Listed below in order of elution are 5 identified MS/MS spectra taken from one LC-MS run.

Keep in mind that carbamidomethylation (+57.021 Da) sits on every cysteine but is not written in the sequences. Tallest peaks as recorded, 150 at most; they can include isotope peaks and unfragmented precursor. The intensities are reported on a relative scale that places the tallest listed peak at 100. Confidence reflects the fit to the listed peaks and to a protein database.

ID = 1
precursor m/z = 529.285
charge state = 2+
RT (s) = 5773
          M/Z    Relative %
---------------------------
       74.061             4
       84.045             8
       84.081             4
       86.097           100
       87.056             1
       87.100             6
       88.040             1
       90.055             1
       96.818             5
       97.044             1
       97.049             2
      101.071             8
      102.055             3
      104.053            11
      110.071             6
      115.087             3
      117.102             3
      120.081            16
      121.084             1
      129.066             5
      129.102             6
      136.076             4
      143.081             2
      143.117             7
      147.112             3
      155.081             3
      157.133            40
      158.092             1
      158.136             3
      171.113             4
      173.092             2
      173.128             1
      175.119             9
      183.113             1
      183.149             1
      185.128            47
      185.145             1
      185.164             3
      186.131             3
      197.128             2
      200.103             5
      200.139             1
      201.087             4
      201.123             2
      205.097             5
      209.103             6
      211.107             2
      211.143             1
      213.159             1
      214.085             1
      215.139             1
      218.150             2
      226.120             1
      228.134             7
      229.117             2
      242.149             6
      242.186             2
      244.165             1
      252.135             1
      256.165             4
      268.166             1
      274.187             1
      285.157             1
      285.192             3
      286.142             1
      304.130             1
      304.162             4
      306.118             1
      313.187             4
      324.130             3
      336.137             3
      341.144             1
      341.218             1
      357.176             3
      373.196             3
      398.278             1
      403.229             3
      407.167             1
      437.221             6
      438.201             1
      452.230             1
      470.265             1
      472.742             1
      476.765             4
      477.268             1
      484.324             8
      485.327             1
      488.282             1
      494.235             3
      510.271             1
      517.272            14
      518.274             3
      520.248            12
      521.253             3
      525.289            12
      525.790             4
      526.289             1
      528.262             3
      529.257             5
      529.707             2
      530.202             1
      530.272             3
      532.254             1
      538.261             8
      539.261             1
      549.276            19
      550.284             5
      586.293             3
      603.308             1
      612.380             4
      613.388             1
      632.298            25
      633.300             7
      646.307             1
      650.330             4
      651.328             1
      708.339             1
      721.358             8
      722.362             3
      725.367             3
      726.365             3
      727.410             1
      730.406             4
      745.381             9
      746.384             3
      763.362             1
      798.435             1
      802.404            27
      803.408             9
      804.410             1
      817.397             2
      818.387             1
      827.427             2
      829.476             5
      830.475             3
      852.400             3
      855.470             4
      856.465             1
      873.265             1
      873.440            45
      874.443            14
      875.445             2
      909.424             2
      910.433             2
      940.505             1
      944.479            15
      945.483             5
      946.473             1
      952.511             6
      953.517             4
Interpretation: LAAGLDNVT[+27.9949]R (fairly high)
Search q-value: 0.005
Neutral mass: 1056.555 Da
Marked peaks:
- 86.097: immonium L/I
- 87.056: immonium N
- 87.100: immonium L/I isotope
- 88.040: immonium D
- 101.071: internal AG-28
- 115.087: internal AA-28
- 129.066: internal AG
- 143.081: internal AA
- 143.117: internal GL-28
- 157.133: a2
- 158.092: y1-17
- 158.136: a2 isotope
- 171.113: internal GL
- 175.119: y1
- 185.128: b2
- 186.131: b2 isotope
- 200.103: internal AAG
- 201.123: internal LD-28
- 229.117: internal LD
- 242.149: internal AGL
- 256.165: b3
- 285.192: a4
- 286.142: internal GLD
- 304.162: y2
- 313.187: b4
- 357.176: internal AGLD
- 373.196: y6^2+
- 403.229: y3
- 437.221: y8^2+
- 472.742: y9^2+
- 517.272: y4
- 518.274: y4 isotope
- 632.298: y5
- 633.300: y5 isotope
- 745.381: y6
- 746.384: y6 isotope
- 802.404: y7
- 803.408: y7 isotope
- 804.410: y7 2nd isotope
- 873.440: y8
- 874.443: y8 isotope
- 875.445: y8 2nd isotope
- 944.479: y9
- 945.483: y9 isotope

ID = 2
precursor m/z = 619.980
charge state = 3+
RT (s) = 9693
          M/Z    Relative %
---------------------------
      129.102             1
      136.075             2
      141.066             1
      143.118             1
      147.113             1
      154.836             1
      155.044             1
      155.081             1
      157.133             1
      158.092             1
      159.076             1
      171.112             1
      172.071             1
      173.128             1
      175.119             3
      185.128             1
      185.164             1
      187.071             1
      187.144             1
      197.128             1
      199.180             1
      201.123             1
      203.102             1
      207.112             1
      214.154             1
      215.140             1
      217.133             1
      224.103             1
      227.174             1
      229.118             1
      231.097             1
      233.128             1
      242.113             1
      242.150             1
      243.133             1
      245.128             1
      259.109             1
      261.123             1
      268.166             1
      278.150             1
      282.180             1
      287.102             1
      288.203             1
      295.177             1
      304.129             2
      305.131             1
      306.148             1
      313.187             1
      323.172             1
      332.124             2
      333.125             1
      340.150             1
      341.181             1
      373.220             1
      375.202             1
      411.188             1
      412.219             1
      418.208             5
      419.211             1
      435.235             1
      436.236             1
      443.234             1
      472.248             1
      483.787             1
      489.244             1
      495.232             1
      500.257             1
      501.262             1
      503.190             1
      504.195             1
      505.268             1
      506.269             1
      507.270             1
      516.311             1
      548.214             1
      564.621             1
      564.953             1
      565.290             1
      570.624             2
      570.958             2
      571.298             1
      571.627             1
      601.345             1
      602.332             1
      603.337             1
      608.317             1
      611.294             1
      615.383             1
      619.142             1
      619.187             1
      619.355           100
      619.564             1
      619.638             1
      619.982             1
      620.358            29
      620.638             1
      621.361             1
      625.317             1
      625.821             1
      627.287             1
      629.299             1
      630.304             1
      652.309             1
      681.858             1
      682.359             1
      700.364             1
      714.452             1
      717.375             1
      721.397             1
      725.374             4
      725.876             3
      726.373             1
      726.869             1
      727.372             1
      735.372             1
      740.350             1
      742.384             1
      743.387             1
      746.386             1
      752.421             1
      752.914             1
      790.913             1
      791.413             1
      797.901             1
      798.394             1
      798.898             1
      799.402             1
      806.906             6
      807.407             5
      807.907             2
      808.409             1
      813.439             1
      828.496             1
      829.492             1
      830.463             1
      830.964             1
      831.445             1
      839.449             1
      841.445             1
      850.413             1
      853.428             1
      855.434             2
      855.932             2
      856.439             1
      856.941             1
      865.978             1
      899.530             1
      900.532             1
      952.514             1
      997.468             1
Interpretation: FPYSLNREELTANFR at M+1 (high)
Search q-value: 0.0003
Neutral mass: 1856.918 Da (M+1 peak)
Marked peaks:
- 136.075: immonium Y
- 158.092: y1-17
- 175.119: y1
- 217.133: a2
- 245.128: b2
- 507.270: y4
- 570.624: y14^3+
- 570.958: y14^3+ isotope
- 571.298: y14^3+ 2nd isotope
- 571.627: y14^3+ 3rd isotope
- 625.317: b10^2+
- 625.821: b10^2+ isotope
- 681.858: y11^2+
- 682.359: y11^2+ isotope
- 721.397: y6
- 725.374: y12^2+
- 725.876: y12^2+ isotope
- 726.373: y12^2+ 2nd isotope
- 726.869: y12^2+ 3rd isotope
- 797.901: y13-18^2+
- 798.394: y13-17^2+
- 798.898: y13-17^2+ isotope
- 799.402: y13-17^2+ 2nd isotope
- 806.906: y13^2+
- 807.407: y13^2+ isotope
- 807.907: y13^2+ 2nd isotope
- 808.409: y13^2+ 3rd isotope
- 855.434: y14^2+
- 855.932: y14^2+ isotope
- 856.439: y14^2+ 2nd isotope
- 856.941: y14^2+ 3rd isotope

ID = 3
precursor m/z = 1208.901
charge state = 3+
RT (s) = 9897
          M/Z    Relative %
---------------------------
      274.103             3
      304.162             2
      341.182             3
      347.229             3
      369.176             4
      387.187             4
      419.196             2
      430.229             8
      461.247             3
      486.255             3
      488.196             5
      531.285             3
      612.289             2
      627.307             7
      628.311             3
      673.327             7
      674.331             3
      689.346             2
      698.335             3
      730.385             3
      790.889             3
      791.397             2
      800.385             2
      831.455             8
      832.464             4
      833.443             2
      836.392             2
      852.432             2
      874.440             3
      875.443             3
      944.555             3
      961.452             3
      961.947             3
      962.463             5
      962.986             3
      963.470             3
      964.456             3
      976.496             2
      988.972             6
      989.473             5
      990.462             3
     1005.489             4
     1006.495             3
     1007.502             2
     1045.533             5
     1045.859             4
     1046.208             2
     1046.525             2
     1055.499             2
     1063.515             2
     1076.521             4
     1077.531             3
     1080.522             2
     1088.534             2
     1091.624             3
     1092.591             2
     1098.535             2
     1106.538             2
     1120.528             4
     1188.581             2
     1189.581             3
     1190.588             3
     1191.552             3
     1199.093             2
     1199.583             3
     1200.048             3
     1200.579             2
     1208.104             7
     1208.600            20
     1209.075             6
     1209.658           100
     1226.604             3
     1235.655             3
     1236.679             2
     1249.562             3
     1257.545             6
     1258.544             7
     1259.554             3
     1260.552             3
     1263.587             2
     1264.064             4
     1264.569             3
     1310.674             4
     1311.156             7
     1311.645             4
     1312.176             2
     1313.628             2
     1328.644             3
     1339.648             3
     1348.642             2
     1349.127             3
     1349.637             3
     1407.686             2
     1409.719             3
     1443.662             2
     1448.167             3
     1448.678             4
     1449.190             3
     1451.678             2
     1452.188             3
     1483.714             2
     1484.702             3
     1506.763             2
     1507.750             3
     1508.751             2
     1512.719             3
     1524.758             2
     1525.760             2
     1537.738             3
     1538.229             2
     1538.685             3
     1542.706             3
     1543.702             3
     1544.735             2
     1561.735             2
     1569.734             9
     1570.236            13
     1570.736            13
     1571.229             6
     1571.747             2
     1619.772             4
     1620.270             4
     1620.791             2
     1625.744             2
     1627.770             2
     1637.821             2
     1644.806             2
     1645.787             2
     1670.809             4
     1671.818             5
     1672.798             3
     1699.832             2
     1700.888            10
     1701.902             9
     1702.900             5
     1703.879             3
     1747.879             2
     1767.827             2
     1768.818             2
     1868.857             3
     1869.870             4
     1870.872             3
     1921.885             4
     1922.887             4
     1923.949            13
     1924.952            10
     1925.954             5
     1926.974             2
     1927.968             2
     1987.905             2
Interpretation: ADSLVN[+0.9840]GAAQAVYTKFPYTTQM[+15.9949]EGPNYSATPEGK at M+1 (fairly high)
Neutral mass: 3623.681 Da (M+1 peak)
Marked peaks:
- 274.103: b3
- 369.176: b4-18
- 387.187: b4
- 430.229: y4
- 486.255: b5
- 531.285: y5
- 689.346: y7
- 800.385: b9
- 1063.515: y10
- 1080.522: b12-18
- 1098.535: b12
- 1120.528: y11
- 1249.562: y12
- 1263.587: y22^2+
- 1339.648: y24-18^2+
- 1348.642: y24^2+
- 1448.167: y26^2+
- 1448.678: y26^2+ isotope
- 1449.190: y26^2+ 2nd isotope
- 1483.714: y27^2+
- 1538.685: b29-17^2+
- 1569.734: y29^2+
- 1570.236: y29^2+ isotope
- 1570.736: y29^2+ 2nd isotope
- 1571.229: y29^2+ 3rd isotope
- 1625.744: y15
- 1637.821: b16
- 1767.827: y33-18^2+
- 1922.887: y18-64

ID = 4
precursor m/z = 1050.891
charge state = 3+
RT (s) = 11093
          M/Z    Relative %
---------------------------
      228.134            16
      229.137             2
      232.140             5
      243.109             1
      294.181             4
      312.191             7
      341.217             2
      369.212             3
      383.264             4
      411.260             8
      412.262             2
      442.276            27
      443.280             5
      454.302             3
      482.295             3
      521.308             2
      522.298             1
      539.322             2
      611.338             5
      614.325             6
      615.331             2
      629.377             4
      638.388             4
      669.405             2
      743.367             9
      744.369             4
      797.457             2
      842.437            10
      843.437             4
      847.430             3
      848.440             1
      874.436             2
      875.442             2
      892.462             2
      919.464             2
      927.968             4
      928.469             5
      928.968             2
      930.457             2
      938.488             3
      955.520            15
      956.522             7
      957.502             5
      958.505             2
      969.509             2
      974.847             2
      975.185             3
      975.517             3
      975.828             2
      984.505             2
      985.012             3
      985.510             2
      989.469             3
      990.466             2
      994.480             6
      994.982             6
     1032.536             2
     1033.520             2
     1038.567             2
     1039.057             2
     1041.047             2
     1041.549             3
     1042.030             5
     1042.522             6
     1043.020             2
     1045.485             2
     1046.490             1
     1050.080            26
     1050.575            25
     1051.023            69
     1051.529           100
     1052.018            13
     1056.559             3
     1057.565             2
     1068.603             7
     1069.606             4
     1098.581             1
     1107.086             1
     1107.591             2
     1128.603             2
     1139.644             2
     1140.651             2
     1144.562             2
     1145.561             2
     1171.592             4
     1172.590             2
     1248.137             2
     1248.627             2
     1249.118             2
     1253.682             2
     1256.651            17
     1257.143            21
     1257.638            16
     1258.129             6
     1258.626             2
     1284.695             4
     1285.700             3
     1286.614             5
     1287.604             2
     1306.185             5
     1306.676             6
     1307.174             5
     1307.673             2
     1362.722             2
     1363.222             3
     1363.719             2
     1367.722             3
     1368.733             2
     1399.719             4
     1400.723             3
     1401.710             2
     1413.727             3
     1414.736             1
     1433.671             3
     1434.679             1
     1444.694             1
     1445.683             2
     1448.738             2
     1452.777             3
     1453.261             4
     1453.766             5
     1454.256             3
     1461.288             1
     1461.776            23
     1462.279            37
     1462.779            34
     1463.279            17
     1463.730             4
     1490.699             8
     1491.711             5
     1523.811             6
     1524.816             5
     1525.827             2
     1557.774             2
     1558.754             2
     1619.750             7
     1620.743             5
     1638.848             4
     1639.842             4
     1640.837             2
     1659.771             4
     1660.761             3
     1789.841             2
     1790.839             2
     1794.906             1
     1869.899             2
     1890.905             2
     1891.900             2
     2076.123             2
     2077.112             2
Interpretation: VQPTLVPSDHPLAGVN[+0.9840]GVNNAILVEGDPIGR at M+1 (fairly high)
Neutral mass: 3149.651 Da (M+1 peak)
Marked peaks:
- 228.134: b2
- 229.137: b2 isotope
- 232.140: y2
- 294.181: internal PTL-18
- 312.191: internal PTL
- 341.217: internal LAGV
- 411.260: internal PTLV
- 412.262: internal PTLV isotope
- 442.276: y4
- 443.280: y4 isotope
- 521.308: b5-18
- 522.298: b5-17
- 539.322: b5
- 614.325: y6
- 615.331: y6 isotope
- 638.388: b6
- 743.367: y7
- 744.369: y7 isotope
- 842.437: y8
- 843.437: y8 isotope
- 938.488: y9-17
- 955.520: y9
- 956.522: y9 isotope
- 974.847: y29^3+
- 975.185: y29^3+ isotope
- 975.517: y29^3+ 2nd isotope
- 1032.536: b21-18^2+
- 1038.567: y21^2+
- 1041.549: b21^2+
- 1056.559: b10-18
- 1057.565: b10-18 isotope
- 1068.603: y10
- 1069.606: y10 isotope
- 1098.581: y22-17^2+
- 1107.086: y22^2+
- 1107.591: y22^2+ isotope
- 1139.644: y11
- 1140.651: y11 isotope
- 1171.592: b11
- 1172.590: b11 isotope
- 1253.682: y12
- 1256.651: y25^2+
- 1257.143: y25^2+ isotope
- 1257.638: y25^2+ 2nd isotope
- 1258.129: y25^2+ 3rd isotope
- 1284.695: b12
- 1285.700: b12 isotope
- 1306.185: y26^2+
- 1306.676: y26^2+ isotope
- 1307.174: y26^2+ 2nd isotope
- 1307.673: y26^2+ 3rd isotope
- 1362.722: y27^2+
- 1363.222: y27^2+ isotope
- 1363.719: y27^2+ 2nd isotope
- 1367.722: y13
- 1368.733: y13 isotope
- 1452.777: y29-18^2+
- 1461.776: y29^2+
- 1462.279: y29^2+ isotope
- 1462.779: y29^2+ 2nd isotope
- 1463.279: y29^2+ 3rd isotope
- 1523.811: y15
- 1524.816: y15 isotope
- 1525.827: y15 2nd isotope
- 1638.848: y16
- 1639.842: y16 isotope
- 1640.837: y16 2nd isotope
- 1794.906: y18
- 2076.123: y21
- 2077.112: y21 isotope

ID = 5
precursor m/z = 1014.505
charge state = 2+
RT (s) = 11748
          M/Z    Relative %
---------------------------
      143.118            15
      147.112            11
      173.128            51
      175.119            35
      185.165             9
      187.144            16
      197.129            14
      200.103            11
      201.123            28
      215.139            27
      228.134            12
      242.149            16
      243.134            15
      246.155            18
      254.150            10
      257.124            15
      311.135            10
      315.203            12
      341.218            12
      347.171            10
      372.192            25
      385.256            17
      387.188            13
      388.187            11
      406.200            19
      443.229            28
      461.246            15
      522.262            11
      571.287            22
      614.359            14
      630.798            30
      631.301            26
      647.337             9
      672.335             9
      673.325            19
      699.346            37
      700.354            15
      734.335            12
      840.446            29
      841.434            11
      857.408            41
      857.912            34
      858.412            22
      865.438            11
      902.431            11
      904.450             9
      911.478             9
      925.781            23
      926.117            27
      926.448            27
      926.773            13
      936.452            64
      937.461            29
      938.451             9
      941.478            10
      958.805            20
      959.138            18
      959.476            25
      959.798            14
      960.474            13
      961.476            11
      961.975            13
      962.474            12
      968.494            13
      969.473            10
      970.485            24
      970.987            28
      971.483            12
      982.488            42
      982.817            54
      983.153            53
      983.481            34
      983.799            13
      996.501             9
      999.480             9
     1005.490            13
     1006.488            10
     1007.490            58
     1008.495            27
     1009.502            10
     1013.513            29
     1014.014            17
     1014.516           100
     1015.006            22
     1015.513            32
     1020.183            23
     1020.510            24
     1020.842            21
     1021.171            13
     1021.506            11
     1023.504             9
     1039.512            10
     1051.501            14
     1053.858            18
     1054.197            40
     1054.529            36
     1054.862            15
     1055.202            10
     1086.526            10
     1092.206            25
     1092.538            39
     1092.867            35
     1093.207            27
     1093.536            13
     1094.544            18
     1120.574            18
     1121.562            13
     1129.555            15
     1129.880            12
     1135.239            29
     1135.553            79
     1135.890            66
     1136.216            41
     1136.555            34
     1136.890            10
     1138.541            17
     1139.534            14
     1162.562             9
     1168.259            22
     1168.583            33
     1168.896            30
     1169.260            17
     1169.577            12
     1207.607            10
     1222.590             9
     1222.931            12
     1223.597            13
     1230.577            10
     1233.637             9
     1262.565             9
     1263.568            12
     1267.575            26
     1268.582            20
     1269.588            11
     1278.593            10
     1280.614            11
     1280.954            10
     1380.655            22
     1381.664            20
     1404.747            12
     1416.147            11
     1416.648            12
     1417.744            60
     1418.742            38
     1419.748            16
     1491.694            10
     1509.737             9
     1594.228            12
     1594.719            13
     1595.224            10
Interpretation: ELYLQIESGESNFADLAK at M+1 (fairly high)
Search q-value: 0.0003
Neutral mass: 2026.995 Da (M+1 peak)
Marked peaks:
- 147.112: y1
- 201.123: y2-17
- 215.139: a2
- 243.134: b2
- 406.200: b3
- 647.337: b5
- 865.438: y8
- 959.476: b8-17
- 960.474: b8-17 isotope
- 961.476: b8-17 2nd isotope
- 962.474: b8-17 3rd isotope
- 1005.490: p-17^2+
- 1051.501: y10
- 1138.541: y11
- 1162.562: b10
- 1267.575: y12
- 1268.582: y12 isotope
- 1269.588: y12 2nd isotope
- 1380.655: y13
- 1381.664: y13 isotope
- 1491.694: y14-17

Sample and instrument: The study examines how naturally resistant marine Synechococcus cyanobacteria resist infection by specialist and generalist cyanophages, and whether resistance acts outside the cell (blocking entry) or inside it (arrest during infection). Proteomics was run on cyanobacterial cultures infected with cyanophages, plus an uninfected culture. Sample details: organism: Synechococcus; treatment: cyanophage infection. Protein digestion was performed with trypsin. Precursors were fragmented using HCD; instrument: Q Exactive.